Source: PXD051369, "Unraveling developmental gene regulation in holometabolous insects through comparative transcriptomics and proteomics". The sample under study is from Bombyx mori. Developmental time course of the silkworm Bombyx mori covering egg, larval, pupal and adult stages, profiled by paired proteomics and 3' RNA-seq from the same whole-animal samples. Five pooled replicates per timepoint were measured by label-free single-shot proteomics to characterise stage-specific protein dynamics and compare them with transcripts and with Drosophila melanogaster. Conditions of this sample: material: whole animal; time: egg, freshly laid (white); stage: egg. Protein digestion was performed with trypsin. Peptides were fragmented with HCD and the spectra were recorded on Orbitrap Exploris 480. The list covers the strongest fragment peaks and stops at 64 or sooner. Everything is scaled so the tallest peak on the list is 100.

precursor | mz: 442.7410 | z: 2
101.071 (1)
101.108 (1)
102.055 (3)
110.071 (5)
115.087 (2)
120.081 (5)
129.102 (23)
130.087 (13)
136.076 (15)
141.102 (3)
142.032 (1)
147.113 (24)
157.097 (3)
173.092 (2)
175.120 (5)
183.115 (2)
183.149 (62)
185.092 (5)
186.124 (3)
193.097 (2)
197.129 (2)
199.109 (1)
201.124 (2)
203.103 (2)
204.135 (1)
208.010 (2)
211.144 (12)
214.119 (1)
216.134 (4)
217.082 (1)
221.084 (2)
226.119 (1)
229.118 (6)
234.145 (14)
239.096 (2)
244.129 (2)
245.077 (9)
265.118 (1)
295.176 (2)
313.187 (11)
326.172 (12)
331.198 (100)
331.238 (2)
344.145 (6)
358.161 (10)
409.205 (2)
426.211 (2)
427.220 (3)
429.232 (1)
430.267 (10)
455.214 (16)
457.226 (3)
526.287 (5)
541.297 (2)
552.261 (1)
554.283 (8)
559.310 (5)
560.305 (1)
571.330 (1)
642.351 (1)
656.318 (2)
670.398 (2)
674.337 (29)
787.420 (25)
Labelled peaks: y(1) = 147.113, y(2) = 234.145, y(3) = 331.198, y(4) = 430.267, y(5) = 559.310, y(6) = 674.337, y(7) = 787.420, b(2) = 211.144, b(3) = 326.172, b(4) = 455.214, b(5) = 554.283, y(1)-H2O = 129.102, y(1)-NH3 = 130.087, y(2)-H2O = 216.134, y(3)-H2O = 313.187, y(5)-H2O = 541.297, a(2) = 183.149, a(4) = 427.220, a(5) = 526.287, int PS-CO = 157.097, int PS = 185.092, int VP = 197.129, int LD-CO = 201.124, int DE-CO = 217.082, int LD = 229.118, int DE = 245.077, int DEV = 344.145, int LDE = 358.161, int LDEV = 457.226, Imm-K = 101.108, Imm-E = 102.055
Leading candidate: PLDEVPSK, probability 0.99
Modifications: none; Elemental formula: C39H65N9O14; Share of listed intensity explained: 84%; Cleavages seen: 7 of 7; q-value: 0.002; Precursor neutral mass: 883.467 Da